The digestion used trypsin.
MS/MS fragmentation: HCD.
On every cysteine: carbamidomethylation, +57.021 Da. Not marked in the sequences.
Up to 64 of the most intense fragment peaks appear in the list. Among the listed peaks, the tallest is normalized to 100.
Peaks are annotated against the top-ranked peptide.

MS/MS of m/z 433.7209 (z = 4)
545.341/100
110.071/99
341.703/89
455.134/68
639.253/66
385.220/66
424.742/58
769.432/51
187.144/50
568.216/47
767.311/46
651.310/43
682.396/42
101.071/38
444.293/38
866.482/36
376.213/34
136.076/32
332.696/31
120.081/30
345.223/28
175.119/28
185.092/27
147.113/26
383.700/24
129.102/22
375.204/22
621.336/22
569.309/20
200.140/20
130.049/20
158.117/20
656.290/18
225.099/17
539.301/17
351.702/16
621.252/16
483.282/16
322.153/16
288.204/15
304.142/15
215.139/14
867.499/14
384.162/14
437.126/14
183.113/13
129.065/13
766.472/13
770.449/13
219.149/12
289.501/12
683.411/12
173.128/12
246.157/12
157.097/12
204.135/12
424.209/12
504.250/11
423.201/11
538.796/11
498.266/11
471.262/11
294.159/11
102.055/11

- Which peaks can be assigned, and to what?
  101.071 imm(Q); 110.071 imm(H); 130.049 a1; 157.097 internal PS-CO; 175.119 y1; 185.092 internal PS; 225.099 internal SH; 246.157 y2; 289.501 y8 3+; 304.142 internal PSH-H2O; 322.153 internal PSH; 332.696 y6-H2O 2+; 341.703 y6 2+; 345.223 y3; 376.213 y7-H2O 2+; 384.162 b6 2+; 385.220 y7 2+; 423.201 internal PSHT; 424.742 y8-H2O 2+; 437.126 b3-H2O; 444.293 y4; 455.134 b3; 483.282 y9 2+; 538.796 y10-NH3 2+; 545.341 y5; 568.216 b4; 621.252 b5-H2O; 621.336 internal PSHTVV; 639.253 b5; 682.396 y6; 767.311 b6; 769.432 y7; 866.482 y8

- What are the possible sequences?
    (ac)-DCHLAQVPSHTVVAR (99%)

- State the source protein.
  Serotransferrin (TF, P02787), residues 259 to 273.

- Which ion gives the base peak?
  The peak at m/z 545.341 belongs to y5, i.e. the last 5 residues (TVVAR), charge 1+.

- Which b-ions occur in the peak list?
  b3, b4, b5 and b6.